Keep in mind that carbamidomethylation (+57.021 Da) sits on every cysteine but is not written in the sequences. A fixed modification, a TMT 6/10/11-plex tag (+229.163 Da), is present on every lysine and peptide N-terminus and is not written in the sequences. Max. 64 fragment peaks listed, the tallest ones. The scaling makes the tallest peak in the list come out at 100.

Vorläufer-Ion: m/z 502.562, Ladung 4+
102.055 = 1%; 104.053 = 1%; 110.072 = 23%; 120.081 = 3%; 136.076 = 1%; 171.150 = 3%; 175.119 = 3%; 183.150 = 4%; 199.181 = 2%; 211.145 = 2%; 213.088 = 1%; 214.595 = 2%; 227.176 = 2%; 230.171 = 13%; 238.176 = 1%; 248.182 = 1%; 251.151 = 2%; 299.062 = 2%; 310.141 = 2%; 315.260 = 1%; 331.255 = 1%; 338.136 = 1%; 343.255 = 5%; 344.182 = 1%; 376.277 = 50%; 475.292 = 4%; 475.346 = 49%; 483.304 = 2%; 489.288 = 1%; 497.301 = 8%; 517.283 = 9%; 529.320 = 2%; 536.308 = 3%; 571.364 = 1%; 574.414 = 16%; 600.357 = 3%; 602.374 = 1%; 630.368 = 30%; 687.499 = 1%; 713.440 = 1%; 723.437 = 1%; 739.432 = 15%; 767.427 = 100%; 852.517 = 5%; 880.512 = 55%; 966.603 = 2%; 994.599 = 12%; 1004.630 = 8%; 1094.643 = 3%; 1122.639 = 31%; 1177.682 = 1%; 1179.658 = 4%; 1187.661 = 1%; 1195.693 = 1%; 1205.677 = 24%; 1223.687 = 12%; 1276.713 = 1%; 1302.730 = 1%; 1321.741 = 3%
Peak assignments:
- 376.277: y1
- 475.346: y2
- 238.176: y2(2+)
- 574.414: y3
- 687.499: y4
- 517.283: b3
- 630.368: b4
- 767.427: b5
- 880.512: b6
- 497.301: b7(2+)
- 1122.639: b8
- 1223.687: b9
- 1205.677: b9-H2O
- 1302.730: b10-H2O
- 489.288: a3
- 602.374: a4
- 739.432: a5
- 852.517: a6
- 1094.643: a8
- 1195.693: a9
- 183.150: int PL-CO
- 199.181: int LL-CO
- 211.145: int PL
- 227.176: int LL
- 251.151: int LH
- 344.182: int LET
- 102.055: imm E
- 110.072: imm H
- 230.171: intact tag
Ranked matches:
1. ASELHLLETPLVVK, 0.99
PTMs: only the fixed ones
Formula: C87[13C]8H161N19[15N]2O25
Calculated mass: 2006.2182 Da
Intensity explained: 86%
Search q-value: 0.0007
Protein match: Protein ELYS (AHCTF1, Q8WYP5)
Order taken from the database: A1-E3

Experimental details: Sample: Homo sapiens. Sample conditions: strain: iPSC line with NKX2-1 GFP and SFTPC tdTomato reporters; material: iPSC-derived alveolar epithelial type 2 cells; genotype: doxycycline-inducible KRAS G12D in AAVS1; extract: whole proteome; tmt mix: doxycycline vs vehicle. Proteins were proteolysed with trypsin. The mass spectrometer used for acquisition was Q Exactive HF-X. Fragment m/z values are singly charged equivalents where a charge could be assigned, and as recorded otherwise.